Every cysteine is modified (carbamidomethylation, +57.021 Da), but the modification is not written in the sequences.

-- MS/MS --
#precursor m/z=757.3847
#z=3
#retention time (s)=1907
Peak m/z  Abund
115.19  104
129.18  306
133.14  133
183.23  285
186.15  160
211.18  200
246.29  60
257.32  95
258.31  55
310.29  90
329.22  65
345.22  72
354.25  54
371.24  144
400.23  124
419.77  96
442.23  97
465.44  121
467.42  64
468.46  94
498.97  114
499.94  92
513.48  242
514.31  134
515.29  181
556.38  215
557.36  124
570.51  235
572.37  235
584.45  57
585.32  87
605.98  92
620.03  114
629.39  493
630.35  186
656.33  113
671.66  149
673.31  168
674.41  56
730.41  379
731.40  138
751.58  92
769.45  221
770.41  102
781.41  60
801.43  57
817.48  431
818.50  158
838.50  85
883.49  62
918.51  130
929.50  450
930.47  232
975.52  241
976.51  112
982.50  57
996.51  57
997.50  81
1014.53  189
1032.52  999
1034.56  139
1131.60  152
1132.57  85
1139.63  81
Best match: AGKPACALCPLVGGTSTGGPATAR
P(correct): 0.60
Lower-ranked matches: other (0.40)
Neutral mass: 2269.132 Da
Fragment assignments: 1032.52 -> y12, 515.29 -> y5, 1131.60 -> y13, 400.23 -> y4-H2O

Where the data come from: Sample conditions: run type: standard. The technique used to fragment the peptides was HCD. Sample: chemically synthesised peptides.